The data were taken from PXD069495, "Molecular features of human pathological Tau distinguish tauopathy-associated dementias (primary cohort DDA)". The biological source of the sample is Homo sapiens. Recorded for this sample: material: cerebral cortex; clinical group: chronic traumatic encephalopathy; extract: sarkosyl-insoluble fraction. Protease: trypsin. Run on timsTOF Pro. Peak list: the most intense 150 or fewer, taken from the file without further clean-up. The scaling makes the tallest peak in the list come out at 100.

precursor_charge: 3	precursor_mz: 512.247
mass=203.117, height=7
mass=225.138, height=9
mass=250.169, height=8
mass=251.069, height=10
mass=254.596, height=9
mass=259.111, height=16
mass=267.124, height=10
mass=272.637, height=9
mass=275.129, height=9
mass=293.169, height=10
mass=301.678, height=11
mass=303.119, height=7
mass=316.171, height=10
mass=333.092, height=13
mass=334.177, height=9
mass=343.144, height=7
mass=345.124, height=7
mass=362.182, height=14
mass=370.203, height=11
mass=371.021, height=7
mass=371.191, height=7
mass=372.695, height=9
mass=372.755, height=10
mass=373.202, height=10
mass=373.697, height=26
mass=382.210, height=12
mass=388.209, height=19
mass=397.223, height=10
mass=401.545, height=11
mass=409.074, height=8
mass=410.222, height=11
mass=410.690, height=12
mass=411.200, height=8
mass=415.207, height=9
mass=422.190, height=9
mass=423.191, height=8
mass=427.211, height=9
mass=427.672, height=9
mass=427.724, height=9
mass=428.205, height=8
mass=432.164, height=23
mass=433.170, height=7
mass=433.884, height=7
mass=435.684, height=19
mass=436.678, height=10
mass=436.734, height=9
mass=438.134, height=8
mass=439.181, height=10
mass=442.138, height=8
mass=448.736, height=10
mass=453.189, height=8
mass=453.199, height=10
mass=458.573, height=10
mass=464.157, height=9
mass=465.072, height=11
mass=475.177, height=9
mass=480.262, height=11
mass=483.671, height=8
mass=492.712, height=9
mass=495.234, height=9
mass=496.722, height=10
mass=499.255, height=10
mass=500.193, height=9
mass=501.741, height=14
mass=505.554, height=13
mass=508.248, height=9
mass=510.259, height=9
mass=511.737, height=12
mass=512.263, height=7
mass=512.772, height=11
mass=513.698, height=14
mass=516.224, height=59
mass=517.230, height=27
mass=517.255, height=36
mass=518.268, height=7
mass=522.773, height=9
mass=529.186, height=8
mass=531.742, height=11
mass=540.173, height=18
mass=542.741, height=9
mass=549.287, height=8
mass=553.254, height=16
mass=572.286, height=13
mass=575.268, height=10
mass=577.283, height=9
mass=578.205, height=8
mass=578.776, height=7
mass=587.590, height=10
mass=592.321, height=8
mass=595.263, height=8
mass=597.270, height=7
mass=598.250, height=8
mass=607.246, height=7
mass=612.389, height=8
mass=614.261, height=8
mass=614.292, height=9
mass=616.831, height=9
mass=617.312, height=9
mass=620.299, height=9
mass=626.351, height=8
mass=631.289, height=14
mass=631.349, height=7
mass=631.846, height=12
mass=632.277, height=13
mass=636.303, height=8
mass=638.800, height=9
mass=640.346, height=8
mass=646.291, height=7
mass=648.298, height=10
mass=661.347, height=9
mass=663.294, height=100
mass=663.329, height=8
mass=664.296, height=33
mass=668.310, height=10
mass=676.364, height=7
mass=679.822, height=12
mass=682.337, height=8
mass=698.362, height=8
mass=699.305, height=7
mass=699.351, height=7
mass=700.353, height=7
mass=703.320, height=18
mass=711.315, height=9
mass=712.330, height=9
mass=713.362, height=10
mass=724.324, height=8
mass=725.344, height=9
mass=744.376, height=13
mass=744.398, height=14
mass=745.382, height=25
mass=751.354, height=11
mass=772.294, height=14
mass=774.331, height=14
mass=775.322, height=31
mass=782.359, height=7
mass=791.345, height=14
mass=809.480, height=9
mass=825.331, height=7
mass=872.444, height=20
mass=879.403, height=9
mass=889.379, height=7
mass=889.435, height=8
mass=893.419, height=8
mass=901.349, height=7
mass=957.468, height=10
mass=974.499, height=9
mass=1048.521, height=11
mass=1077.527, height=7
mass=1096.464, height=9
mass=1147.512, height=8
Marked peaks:
y4 516.224
y5 663.294
y6 791.345
y7^2+ 453.199
y9 1147.512
y11^2+ 711.315
b3 388.209
b4 517.255
b6 744.376
b6^2+ 372.695
b7 872.444
b8^2+ 510.259
b9^2+ 597.270
y6-NH3 774.331
b3-H2O 370.203
b7-H2O^2+ 427.724
b7-NH3^2+ 428.205
b8-NH3^2+ 501.741
b10-NH3^2+ 632.277
y4 13C 517.230
y5 13C 664.296
Candidate: IHHELNQFC(pam)SVH - 99%
Mods: propionamide on C9; Chemical formula: C67H99N21O19S; Calculated mass: 1533.7147 Da; Share of listed intensity explained: 26%; Cleavages seen: 8 of 11; Protein match: Erlin-2 (ERLIN2, O94905); Taxon: Homo sapiens; Observed mass: 1533.719 Da; Cleavage: one end was not made by the enzyme; Residues whose order the peaks leave open: S10-H12